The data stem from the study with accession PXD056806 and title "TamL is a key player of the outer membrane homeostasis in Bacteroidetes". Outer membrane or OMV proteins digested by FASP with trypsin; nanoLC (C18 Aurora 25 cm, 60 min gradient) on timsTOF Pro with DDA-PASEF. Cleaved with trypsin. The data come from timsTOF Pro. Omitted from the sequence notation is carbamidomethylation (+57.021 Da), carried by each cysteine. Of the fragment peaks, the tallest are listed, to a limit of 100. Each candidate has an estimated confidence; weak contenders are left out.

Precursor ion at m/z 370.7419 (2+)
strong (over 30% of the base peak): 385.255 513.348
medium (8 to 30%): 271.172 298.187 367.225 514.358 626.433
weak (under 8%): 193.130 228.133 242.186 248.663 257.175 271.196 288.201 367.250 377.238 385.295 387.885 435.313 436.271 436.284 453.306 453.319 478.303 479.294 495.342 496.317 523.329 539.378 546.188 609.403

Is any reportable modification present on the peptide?
Nope.

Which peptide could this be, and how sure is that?
GGLKPIR
Probability correct: 99%

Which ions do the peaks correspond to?
228.13: b3
242.19: internal-LK
248.66: y4-NH3 2+
257.18: y4 2+
271.17: y2-NH3
288.20: y2
385.26: y3
496.32: y4-NH3
513.35: y4
609.40: y5-NH3
626.43: y5

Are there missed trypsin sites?
No missed cleavages.

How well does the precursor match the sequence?
The mass error is -1.6 ppm, as the calculated m/z is 370.7425.